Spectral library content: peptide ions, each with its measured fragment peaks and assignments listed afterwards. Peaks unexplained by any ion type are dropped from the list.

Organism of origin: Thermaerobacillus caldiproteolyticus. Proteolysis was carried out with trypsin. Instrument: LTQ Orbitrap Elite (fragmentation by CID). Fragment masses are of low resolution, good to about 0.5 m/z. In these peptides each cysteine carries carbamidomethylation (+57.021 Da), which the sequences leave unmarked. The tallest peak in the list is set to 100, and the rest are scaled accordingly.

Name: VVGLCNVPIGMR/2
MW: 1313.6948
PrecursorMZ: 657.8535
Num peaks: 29
199.2 3 b2
256.2 6 b3
341.2 7 a4
363.2 7 y3
369.3 5 b4
473.8 8 y8^2
529.3 5 b5
559.0 12 y10^2
573.4 100 y5
574.4 22 y5 isotope
608.4 9 y11^2
626.3 9 b6-17
627.4 3 b6-17 isotope
643.4 5 b6
648.7 11 prec-18^2
672.4 9 y6
725.4 15 b7-17
726.6 6 b7-17 isotope
742.5 30 b7
743.5 7 b7 isotope
769.5 5 y7-17
786.5 16 y7
787.5 5 y7 isotope
946.6 40 y8
947.5 13 y8 isotope
952.5 4 b9
1116.7 24 y10
1117.7 10 y10 isotope
1140.7 4 b11
Chance of being right: 99%